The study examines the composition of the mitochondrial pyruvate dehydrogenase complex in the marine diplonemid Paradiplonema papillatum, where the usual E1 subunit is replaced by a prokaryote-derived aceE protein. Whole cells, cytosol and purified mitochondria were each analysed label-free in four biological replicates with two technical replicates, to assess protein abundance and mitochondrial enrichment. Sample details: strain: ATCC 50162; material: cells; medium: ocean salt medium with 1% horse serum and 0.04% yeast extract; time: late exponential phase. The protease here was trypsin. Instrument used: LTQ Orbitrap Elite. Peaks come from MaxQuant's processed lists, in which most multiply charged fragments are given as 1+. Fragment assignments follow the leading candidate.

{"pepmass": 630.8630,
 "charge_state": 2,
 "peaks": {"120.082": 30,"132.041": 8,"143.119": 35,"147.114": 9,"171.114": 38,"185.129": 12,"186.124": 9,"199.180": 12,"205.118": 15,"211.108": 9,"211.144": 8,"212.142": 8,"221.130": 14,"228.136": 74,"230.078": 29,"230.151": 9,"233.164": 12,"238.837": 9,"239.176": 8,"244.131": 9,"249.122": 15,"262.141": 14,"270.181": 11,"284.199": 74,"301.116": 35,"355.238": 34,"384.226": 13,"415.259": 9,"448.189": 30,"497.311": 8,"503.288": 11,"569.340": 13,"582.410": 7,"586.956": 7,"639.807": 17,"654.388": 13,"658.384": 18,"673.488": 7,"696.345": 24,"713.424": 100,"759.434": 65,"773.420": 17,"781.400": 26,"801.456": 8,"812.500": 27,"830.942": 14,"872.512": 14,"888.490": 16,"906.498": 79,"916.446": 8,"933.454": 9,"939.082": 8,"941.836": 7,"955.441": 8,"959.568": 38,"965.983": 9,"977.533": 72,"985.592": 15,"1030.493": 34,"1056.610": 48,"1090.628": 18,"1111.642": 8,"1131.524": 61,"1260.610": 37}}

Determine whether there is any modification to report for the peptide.
No, none to report.

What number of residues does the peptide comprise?
Peptide length = 12 residues.

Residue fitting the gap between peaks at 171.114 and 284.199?
The observed gap, 113.085, agrees with the residue mass of leucine or isoleucine (L/I), 113.084.

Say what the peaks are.
ion	m/z
y2+ +VS	205.12
y4+ +PL	415.26
y6+ +DK	658.38
y7+ +T	759.43
y8+ +F	906.50
y9+ +A	977.53
y10+ +L	1090.63
b2+ +GI	171.11
b3+ +L	284.20
b4+ +A	355.24
b10+	1056.61
y8-H2O+	888.49
b11-H2O++	569.34
a2+	143.12
imm F	120.08

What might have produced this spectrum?
#1 GILAFTDKPLVS, probability 0.99

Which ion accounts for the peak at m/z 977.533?
m/z 977.533 is labelled y9+, which refers to the last 9 residues (AFTDKPLVS), charge 1+.

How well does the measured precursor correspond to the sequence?
Error in ppm: -0.9 (calculated m/z 630.8635).

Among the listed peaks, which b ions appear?
b2, b3, b4 and b10.

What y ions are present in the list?
y2, y4, y6, y7, y8, y9 and y10.